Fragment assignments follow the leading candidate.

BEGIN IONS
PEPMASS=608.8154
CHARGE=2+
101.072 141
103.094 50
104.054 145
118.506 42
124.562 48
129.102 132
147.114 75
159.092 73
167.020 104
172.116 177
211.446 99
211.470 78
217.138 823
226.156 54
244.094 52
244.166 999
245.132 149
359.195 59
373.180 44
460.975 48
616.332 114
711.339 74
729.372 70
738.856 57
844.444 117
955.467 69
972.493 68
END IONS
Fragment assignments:
y1 +K 147.114
y2 +P 244.166
y3 +D 359.195
y6 +SGI 616.332
y8 +DL 844.444
y9 +Q 972.493
b2 +ML 245.132
y1-H2O 129.102
y2-H2O 226.156
b9-H2O 955.467
a2 217.138
internal-QD 244.094
imm(Q) 101.072
imm(M) 104.054
Candidate: MLQDLSGIDPK - 99%
Elemental formula: C52H89N13O18S
Monoisotopic mass: 1215.6169 Da
Precursor mass error: -0.6 ppm
Source protein: DNA polymerase III PolC-type (polC, P13267)
Taxon: Bacillus subtilis
Measured neutral mass: 1215.616 Da
Residues the ladder does not order: M1-L2, D4-L5, S6-I8

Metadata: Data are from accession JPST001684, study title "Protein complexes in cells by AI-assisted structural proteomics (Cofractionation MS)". Organism: Bacillus subtilis subsp. subtilis str. 168. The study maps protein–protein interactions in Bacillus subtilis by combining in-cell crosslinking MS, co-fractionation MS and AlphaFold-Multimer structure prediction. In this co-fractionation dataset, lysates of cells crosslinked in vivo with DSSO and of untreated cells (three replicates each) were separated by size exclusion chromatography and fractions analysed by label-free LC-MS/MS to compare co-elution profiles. The sample: strain: 168. Enzyme: trypsin. The data come from Q Exactive.